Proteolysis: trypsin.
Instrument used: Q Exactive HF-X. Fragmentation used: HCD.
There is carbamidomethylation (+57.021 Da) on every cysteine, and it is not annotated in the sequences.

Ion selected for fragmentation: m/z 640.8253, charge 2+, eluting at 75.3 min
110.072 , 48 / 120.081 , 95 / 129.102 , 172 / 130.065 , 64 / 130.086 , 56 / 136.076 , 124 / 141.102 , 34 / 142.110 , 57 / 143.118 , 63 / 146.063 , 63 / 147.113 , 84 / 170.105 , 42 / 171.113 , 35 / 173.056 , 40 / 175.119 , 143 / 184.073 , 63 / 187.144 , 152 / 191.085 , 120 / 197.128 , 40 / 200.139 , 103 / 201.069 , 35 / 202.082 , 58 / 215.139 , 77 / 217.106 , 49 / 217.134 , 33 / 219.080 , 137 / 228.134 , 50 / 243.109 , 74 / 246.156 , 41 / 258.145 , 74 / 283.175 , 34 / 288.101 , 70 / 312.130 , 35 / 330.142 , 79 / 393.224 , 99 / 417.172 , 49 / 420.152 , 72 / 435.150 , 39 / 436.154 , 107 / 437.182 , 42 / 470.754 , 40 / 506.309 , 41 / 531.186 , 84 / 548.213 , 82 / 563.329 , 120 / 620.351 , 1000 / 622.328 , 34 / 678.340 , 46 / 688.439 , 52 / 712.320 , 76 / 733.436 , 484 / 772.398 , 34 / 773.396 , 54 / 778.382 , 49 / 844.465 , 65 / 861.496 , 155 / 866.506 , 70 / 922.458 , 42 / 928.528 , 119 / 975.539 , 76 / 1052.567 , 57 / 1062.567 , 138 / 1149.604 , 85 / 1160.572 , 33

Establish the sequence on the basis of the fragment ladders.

For the precursor at m/z 640.8253 in charge state 2+, the neutral mass is 1279.636 Da.

Reading the y ions from the C-terminus, with water plus a proton (19.018) as the start:
y1 175.119: +156.101 = R
y2 246.156: +71.037 = A
y3 393.224: +147.068 = F
y4 506.309: +113.085 = L/I
y5 563.329: +57.020 = G
y6 620.351: +57.022 = G
y7 733.436: +113.085 = L/I
y8 861.496: +128.060 = Q
y9 975.539: +114.043 = N
y10 1062.567: +87.028 = S
y11 1149.604: +87.037 = S
Going from the last y ion to the whole peptide (MH+): 131.04 = M

From a start of one proton (1.007), the b ions read from the N-terminal end:
b2 219.080: +218.073 = a gap that may be A + M(+15.99), or M + S (this step gives no order)
b4 420.152: +201.072 = a gap that may be N + S (this step gives no order)
b5 548.213: +128.061 = Q

Peptide match MSSNQIGGLFAR; calc. mass 1279.634 Da. Telling L from I takes more than these masses.

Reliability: confident, 99%
Assignments: 120.081 -> Imm-F, 143.118 -> internal-IG-28, 171.113 -> internal-IG, 175.119 -> y1, 184.073 -> internal-SN-18, 191.085 -> a2, 201.069 -> b2-18, 202.082 -> internal-SN, 219.080 -> b2, 228.134 -> internal-IGG, 243.109 -> internal-NQ, 246.156 -> y2, 288.101 -> b3-18, 312.130 -> internal-SNQ-18, 330.142 -> internal-SNQ, 393.224 -> y3, 417.172 -> internal-SSNQ, 420.152 -> b4, 506.309 -> y4, 531.186 -> b5-17, 548.213 -> b5, 563.329 -> y5, 620.351 -> y6, 733.436 -> y7, 844.465 -> y8-17, 861.496 -> y8, 975.539 -> y9, 1062.567 -> y10, 1149.604 -> y11